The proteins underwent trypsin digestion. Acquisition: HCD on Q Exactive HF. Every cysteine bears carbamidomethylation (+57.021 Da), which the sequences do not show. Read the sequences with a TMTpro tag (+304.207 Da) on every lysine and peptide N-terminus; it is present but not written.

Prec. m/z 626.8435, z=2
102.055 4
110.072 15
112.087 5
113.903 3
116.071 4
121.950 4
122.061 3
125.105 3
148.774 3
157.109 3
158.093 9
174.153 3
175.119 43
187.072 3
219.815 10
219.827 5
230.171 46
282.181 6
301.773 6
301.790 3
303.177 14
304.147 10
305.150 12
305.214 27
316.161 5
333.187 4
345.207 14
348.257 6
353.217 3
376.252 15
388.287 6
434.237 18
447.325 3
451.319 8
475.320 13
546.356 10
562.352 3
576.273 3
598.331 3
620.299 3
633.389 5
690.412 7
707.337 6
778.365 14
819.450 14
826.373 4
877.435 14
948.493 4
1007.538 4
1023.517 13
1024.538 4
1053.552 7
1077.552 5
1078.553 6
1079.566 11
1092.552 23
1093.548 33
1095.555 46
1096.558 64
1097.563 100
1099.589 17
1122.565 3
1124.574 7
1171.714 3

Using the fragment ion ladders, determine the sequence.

With a charge of 2+, the precursor at m/z 626.8435 amounts to 1251.672 Da as a neutral molecule.

The y-ion series, read from the C-terminus, with a start of 19.018 (water plus a proton):
y1 175.119: +156.101 = R
y3 333.187: +158.068 = maybe A + S, or G + T; order not shown
y4 434.237: +101.050 = T
y? 620.299: +186.062 = maybe W, or A + D, or E + G; order not shown
y? 707.337: +87.038 = S
y? 778.365: +71.028 = A
y? 877.435: +99.070 = V
Remaining mass between the last y ion and MH+: 375.24 = A with the terminal +304.21

b ladder, read from the N-terminal end, beginning with a proton (1.007):
b1 376.252: +375.245 = A with the terminal +304.21
b2 475.320: +99.068 = V
b3 546.356: +71.036 = A
b4 633.389: +87.033 = S
b5 690.412: +57.023 = G
b6 819.450: +129.038 = E
b8 1007.538: +188.088 = maybe S + T; order not shown
How far from the last b ion to MH+ minus water? 227.13 = maybe A + R, or L/I + N, or Q + V; order not shown

Joining the ladders at b 1007.538 and y 333.187: 87.04 = S
Joining the ladders at b 1007.538 and y 175.119: 71.03 = A

The peptide that matches is AVASGETSAR, with a calculated mass of 1251.674 Da.

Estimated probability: 0.99
Assigned peaks:
mz,ion
175.119,y1
333.187,y3
434.237,y4
620.299,y6
707.337,y7
778.365,y8
877.435,y9
376.252,b1
475.320,b2
546.356,b3
633.389,b4
690.412,b5
819.450,b6
1007.538,b8
157.109,y1-18
158.093,y1-17
316.161,y3-17
348.257,a1
447.325,a2
102.055,immonium E
112.087,immonium R-17
305.214,tag ion